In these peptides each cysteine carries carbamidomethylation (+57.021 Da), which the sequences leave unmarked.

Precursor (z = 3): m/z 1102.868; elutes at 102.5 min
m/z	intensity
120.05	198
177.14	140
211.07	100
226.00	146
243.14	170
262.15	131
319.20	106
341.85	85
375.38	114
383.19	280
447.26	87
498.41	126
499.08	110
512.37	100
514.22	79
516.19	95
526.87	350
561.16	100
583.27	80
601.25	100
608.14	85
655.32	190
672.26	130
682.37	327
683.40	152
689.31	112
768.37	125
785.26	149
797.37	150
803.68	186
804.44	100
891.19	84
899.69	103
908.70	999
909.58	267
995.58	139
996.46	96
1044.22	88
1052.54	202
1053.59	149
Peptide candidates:
1. GFNQNQLGFTLDGVPLGDMSYGPTN[Deamidated]GLHISR - good, 95%
PTMs: deamidation on N25; Bond coverage: 14 of 30
Labelled peaks:
262.15 y2 +SR
375.38 y3 +I
512.37 y4 +H
682.37 y6 +GL
341.85 y6^2+
797.37 y7 +N[Deamidated]
995.58 y9 +PT
498.41 y9^2+
1052.54 y10 +G
526.87 y10^2+
803.68 y15^2+
908.70 y17^2+ +PL
1044.22 y20^2+ +DGV
319.20 b3 +GFN
447.26 b4 +Q
561.16 b5 +N
689.31 b6 +Q
672.26 b6-NH3
177.14 a2
120.05 Imm-F
683.40 y6 M+1
996.46 y9 M+1
1053.59 y10 M+1

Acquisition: The study covers Rhizobium sp. Leaf68 and Sphingomonas sp. Leaf257. The digesting enzyme was trypsin. How were the spectra acquired? On Orbitrap Fusion, using HCD. MS2 resolution: low (0.5 m/z tolerance).